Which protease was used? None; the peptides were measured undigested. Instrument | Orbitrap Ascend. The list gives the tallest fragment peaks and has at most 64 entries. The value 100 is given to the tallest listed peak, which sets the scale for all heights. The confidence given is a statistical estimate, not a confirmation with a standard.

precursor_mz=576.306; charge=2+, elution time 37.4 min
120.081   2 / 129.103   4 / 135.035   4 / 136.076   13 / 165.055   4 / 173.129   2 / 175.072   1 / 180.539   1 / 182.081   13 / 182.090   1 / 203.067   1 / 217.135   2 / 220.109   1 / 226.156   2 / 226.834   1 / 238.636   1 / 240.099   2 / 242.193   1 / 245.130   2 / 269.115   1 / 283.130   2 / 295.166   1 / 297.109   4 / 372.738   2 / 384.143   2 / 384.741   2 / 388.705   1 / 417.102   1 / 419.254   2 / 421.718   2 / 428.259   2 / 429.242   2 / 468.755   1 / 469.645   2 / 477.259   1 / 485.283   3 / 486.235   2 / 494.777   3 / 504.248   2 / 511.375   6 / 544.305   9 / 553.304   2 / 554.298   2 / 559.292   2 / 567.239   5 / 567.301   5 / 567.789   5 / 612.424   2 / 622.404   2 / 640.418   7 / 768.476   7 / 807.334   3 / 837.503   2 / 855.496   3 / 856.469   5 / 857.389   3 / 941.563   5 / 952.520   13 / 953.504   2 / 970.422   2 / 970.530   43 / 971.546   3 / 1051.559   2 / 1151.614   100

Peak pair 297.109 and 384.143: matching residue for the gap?
That is a gap of 87.034, so it matches serine (S) (residue mass 87.032).

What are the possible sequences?
RKLIEQSDY
P(correct): 99%

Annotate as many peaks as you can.
parent at 1151.614, b8 at 970.530, imm. Y at 136.076, y1 at 182.081, b8-H2O at 952.520, b6 at 768.476, b5 at 640.418, b4 at 511.375, parent-H2O++ at 567.301, parent-NH3++ at 567.789, y2 at 297.109, b7 at 855.496, b7-H2O at 837.503, b5-H2O at 622.404, b7-H2O++ at 419.254, b8-NH3 at 953.504, a5 at 612.424, b6++ at 384.741, b7++ at 428.259, y3 at 384.143, b8-NH3++ at 477.259

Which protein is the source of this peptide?
Kelch-like protein 42 (KLHL42, Q9P2K6), residues 21 to 29.